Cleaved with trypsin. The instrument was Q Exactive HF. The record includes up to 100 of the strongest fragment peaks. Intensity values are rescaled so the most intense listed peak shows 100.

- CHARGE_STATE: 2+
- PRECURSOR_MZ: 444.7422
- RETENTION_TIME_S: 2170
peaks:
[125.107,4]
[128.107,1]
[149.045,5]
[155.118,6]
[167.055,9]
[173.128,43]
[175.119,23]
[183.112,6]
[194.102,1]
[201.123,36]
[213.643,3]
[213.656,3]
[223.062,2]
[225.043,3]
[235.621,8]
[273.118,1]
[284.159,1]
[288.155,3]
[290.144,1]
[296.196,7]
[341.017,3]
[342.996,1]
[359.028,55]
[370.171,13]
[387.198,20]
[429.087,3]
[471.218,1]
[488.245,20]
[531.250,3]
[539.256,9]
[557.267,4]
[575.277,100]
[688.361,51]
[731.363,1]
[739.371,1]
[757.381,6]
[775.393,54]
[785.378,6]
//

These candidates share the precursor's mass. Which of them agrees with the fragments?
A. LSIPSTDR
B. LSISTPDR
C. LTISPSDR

(B)

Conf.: 99%
Peak labels: 575.277 is y5+ | 775.393 is y7+ | 688.361 is y6+ | 173.128 is a2+ | 201.123 is b2+ | 175.119 is y1+ | 387.198 is y3+ | 488.245 is y4+ | 370.171 is y3-NH3+ | 235.621 is y4-H2O++ | 296.196 is b3-H2O+ | 757.381 is y7-H2O+ | 183.112 is b2-H2O+ | 557.267 is y5-H2O+ | 288.155 is SIS internal | 471.218 is y4-NH3+ | 290.144 is y2+ | 273.118 is y2-NH3+